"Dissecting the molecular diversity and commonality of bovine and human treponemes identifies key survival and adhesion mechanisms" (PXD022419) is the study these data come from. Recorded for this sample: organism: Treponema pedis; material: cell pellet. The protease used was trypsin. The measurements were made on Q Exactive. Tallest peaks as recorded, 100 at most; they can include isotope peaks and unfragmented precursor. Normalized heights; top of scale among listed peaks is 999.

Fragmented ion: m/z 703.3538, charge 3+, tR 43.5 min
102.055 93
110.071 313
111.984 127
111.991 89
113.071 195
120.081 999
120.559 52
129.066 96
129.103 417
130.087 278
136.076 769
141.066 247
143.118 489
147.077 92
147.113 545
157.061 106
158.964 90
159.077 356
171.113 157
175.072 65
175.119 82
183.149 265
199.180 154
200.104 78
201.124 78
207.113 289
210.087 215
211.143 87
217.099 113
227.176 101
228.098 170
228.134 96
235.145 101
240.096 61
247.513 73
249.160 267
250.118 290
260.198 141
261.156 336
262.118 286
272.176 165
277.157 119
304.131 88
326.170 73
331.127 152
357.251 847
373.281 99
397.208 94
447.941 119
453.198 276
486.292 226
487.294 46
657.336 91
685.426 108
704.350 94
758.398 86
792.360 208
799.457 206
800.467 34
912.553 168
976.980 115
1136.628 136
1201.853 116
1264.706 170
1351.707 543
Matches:
1. GTSSFNYSGASHLNLNTPLK 0.99
Modifications: none
Formula: C92H142N26O31
Error: +2.9 ppm
Cleavages seen: 7 of 19
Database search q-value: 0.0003
From protein: TldD/PmbA (TPE_2188, S5ZPV5)
Neutral mass: 2107.040 Da
Marked peaks:
ion	m/z
Imm-H	110.071
Imm-F	120.081
int. GA	129.066
y1-H2O	129.103
y1-NH3	130.087
Imm-Y	136.076
b2-H2O	141.066
int. SS-CO	147.077
y1	147.113
int. SS-H2O	157.061
b2	159.077
int. SS	175.072
int. PL-CO	183.149
int. PL	211.143
b3-H2O	228.098
int. LN	228.134
y2	260.198
int. FN	262.118
y3	357.251
y6	685.426
y8	912.553
y12	1264.706